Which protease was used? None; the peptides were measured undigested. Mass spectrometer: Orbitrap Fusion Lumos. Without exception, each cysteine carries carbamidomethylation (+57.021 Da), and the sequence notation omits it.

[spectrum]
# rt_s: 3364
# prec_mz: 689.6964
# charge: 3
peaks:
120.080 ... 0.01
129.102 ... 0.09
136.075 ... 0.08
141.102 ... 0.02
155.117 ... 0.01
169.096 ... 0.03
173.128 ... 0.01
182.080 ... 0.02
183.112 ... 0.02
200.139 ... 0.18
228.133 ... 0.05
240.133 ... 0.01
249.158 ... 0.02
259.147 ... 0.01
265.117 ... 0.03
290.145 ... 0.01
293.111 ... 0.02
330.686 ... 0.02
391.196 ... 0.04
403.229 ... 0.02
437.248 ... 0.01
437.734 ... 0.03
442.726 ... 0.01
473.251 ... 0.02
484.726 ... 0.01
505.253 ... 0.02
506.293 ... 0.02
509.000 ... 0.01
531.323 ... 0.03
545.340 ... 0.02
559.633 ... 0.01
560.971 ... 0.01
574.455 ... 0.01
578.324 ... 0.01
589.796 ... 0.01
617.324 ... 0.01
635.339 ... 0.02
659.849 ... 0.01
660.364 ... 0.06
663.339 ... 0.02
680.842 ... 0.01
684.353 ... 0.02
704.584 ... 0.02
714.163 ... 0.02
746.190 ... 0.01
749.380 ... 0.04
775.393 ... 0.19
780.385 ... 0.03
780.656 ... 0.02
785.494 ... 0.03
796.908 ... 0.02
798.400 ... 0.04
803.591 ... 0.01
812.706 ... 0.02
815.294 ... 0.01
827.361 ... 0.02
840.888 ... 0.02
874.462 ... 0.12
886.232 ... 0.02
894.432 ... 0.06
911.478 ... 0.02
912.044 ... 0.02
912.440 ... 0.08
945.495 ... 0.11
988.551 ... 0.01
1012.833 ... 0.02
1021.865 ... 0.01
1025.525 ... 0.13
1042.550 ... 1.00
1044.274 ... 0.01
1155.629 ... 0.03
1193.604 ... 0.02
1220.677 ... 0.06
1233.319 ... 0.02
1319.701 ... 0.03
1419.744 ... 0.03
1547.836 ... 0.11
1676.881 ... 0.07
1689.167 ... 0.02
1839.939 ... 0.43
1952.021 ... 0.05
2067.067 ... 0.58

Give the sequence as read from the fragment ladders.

Given a precursor m/z of 689.6964 and a charge of 3+, the neutral mass equals 2066.067 Da.

Start at 19.018 (water plus a proton) and follow the y series from the C-terminus:
y2 290.145: +271.127 = maybe D + R; order not shown
y3 403.229: +113.084 = L/I
y4 531.323: +128.094 = K
y5 660.364: +129.041 = E
y6 775.393: +115.029 = D
y7 874.462: +99.069 = V
y8 945.495: +71.033 = A
y9 1042.550: +97.055 = P
y10 1155.629: +113.079 = L/I
y12 1419.744: +264.115 = maybe T + Y; order not shown
y13 1547.836: +128.092 = K
y14 1676.881: +129.045 = E
y15 1839.939: +163.058 = Y
Step from the last y ion to MH+: 227.14 = maybe A + R, or L/I + N, or Q + V; order not shown

b series | from N-terminus | start H+ (1.007):
b2 228.133: +227.126 = maybe A + R, or L/I + N, or Q + V; order not shown
b3 391.196: +163.063 = Y
b? 749.380: +358.184 = a stretch that the mass alone does not identify
b? 912.440: +163.060 = Y
b? 1025.525: +113.085 = L/I
b? 1193.604: +168.079 = maybe A + P; order not shown

Across the two ladders, b 749.380 to the complement of y 1419.744: 101.04 = T

From these steps alone: [227.126 Da]YEKTYLPAVDEKL[271.127 Da]. L = Leu or Ile.

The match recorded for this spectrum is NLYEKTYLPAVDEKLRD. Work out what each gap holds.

227.126 = NL (calculated 227.127)
271.127 = RD (calculated 271.128)
Peptide mass: 2066.068 Da (calculated).

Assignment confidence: confident, 99%
Ion assignments:
y2 290.145
y3 403.229
y4 531.323
y5 660.364
y5++ 330.686
y6 775.393
y7 874.462
y7++ 437.734
y8 945.495
y8++ 473.251
y9 1042.550
y10 1155.629
y10++ 578.324
y11++ 659.849
y12 1419.744
y13 1547.836
y14 1676.881
y14+++ 559.633
y15 1839.939
b2 228.133
b3 391.196
b6 749.380
b7 912.440
b8 1025.525
b10 1193.604
y15-H2O++ 911.478
b7-H2O 894.432
a2 200.139
precursor 2067.067
PA-CO internal 141.102
PA internal 169.096
TY internal 265.117
YE internal 293.111
KTYL internal 506.293
Imm-Y 136.075